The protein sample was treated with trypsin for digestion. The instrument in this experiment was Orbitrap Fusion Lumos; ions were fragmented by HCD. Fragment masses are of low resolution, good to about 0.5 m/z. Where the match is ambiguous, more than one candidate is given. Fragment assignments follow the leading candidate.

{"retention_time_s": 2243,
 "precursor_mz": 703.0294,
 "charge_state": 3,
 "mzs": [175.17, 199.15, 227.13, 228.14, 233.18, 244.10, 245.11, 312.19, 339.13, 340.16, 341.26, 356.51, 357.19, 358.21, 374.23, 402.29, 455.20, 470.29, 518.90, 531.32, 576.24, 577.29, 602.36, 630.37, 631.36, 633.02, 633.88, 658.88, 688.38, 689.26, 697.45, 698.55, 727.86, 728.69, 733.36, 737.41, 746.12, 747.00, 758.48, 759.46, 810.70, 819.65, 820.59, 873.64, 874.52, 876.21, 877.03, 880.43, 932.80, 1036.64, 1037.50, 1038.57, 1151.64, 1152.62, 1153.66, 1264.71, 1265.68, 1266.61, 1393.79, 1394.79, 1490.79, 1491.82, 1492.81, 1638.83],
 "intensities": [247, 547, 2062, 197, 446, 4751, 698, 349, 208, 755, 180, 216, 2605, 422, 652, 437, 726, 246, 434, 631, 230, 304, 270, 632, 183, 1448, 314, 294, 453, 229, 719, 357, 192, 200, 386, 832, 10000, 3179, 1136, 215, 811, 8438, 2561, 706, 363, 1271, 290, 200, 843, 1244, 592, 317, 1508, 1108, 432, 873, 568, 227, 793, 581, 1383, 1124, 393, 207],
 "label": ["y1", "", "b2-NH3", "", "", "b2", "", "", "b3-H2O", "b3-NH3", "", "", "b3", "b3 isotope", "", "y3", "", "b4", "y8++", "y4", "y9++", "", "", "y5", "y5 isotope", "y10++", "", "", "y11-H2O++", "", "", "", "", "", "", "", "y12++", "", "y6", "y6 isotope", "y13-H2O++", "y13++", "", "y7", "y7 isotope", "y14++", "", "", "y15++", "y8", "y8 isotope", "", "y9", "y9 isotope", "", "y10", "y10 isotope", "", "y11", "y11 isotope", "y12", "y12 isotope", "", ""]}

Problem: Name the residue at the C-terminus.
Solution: R, arginine.

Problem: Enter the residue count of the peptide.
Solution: Length: 17 residues.

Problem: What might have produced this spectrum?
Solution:
1. DQLIFPEIDYDKVEQVR	0.99